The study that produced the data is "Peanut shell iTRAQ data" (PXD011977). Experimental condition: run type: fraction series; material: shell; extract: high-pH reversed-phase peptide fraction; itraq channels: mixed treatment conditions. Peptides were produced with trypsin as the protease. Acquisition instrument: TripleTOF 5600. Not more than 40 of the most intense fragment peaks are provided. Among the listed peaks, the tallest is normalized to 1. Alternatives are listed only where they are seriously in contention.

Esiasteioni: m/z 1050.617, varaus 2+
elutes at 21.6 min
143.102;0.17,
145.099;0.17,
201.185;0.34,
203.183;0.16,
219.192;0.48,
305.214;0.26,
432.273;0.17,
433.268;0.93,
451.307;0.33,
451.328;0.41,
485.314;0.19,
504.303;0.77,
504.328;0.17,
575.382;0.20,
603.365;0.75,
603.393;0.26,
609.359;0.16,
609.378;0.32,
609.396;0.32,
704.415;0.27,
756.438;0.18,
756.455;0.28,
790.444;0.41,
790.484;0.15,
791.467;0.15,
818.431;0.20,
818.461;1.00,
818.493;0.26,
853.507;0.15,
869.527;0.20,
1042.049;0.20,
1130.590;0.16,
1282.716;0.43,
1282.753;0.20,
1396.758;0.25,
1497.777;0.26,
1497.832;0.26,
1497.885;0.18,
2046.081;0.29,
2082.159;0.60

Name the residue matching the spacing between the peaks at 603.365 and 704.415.
The gap amounts to 101.050; the matching residue is threonine (T) at residue mass 101.048.

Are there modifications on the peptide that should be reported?
Yes (an iTRAQ 8-plex tag on the N-terminus and an iTRAQ 8-plex tag on K14).

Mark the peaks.
451.31 (y1), 609.38 (y3), 756.46 (y4), 869.53 (y5), 1282.72 (y9), 1396.76 (y10), 1497.83 (y11), 433.27 (b1), 504.30 (b2), 603.37 (b3), 704.42 (b4), 818.46 (b5), 1130.59 (b8), 790.44 (y12-NH3 2+), 575.38 (a3)

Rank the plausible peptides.
[iTRAQ8plex]-QAVTNPTNTLFGTK[iTRAQ8plex] 99%

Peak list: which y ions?
y1, y3, y4, y5, y9, y10 and y11.

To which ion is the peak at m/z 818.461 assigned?
That's b5 at m/z 818.461, in other words the first 5 residues (QAVTN), charge 1+.